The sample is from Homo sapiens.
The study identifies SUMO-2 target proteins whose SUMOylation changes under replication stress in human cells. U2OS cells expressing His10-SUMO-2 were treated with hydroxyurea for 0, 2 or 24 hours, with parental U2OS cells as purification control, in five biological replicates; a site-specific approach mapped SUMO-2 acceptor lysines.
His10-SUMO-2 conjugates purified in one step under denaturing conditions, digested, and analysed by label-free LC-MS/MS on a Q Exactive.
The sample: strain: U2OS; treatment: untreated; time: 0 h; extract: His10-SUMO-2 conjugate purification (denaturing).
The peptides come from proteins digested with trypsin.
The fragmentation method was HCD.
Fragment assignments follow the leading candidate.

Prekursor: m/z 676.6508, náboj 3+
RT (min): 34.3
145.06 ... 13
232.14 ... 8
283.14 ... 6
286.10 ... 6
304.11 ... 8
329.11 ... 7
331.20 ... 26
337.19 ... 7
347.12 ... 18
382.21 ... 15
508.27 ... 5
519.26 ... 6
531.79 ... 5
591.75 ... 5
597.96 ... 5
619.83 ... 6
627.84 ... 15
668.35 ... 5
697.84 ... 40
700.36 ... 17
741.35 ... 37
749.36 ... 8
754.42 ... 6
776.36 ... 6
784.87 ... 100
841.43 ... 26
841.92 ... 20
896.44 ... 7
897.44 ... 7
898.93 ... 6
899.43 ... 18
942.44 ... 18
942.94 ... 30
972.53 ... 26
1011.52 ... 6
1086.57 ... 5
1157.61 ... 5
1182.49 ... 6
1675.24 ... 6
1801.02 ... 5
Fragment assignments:
145.06 b1
232.14 y2
329.11 b3-H2O
347.12 b3
697.84 y12²⁺
741.35 y13²⁺
776.36 y14-NH3²⁺
784.87 y14²⁺
898.93 y16²⁺
942.44 y17²⁺
942.94 y17²⁺+i
Likeliest peptide: [+43.0058]-TSDISSPIGSHREEQEGR
Confidence: 0.90
Mods: carbamylation on the N-terminus
Elemental formula: C80H130N28O34
Calculated monoisotopic mass: 2026.9304 Da
Explained intensity: 50%
Backbone bonds with an ion: 7 of 17
From protein: Zinc finger protein Rlf (RLF, Q13129)
Location: 1268-1285
Species: Homo sapiens
Measured neutral mass: 2026.931 Da
Order not fixed by the main ion series: P7-E16, G17-R18